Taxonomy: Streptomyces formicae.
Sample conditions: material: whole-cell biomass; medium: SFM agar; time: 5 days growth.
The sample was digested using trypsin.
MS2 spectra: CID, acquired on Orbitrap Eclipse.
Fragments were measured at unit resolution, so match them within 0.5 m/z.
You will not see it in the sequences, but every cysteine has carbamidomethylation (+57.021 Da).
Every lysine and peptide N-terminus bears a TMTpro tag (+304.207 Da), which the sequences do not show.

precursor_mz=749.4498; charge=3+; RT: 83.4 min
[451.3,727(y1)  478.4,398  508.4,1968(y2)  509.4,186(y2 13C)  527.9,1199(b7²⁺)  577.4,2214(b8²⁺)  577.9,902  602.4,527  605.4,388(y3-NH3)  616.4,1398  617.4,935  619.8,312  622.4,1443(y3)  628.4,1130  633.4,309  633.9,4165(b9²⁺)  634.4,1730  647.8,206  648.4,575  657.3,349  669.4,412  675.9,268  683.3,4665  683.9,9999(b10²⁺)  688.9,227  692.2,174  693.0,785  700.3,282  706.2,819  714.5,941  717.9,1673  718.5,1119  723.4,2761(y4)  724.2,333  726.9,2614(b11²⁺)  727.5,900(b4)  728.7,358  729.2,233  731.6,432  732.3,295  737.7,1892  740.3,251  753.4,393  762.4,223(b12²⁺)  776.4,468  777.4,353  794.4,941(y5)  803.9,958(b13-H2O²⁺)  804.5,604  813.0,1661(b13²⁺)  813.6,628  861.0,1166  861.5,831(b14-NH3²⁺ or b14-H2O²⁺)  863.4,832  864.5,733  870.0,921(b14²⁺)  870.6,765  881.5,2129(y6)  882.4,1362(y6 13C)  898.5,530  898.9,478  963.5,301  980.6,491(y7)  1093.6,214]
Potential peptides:
1. LATHLDVVLVSATNGK (99%)
Mods: only the fixed ones
Elemental formula: C88[13C]14H174N22[15N]4O29
Theoretical neutral mass: 2245.3291 Da
Cleavages seen: 10 of 15
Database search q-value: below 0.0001
Neutral mass: 2245.328 Da
Residues the ladder does not order: L1-H4, L5-V7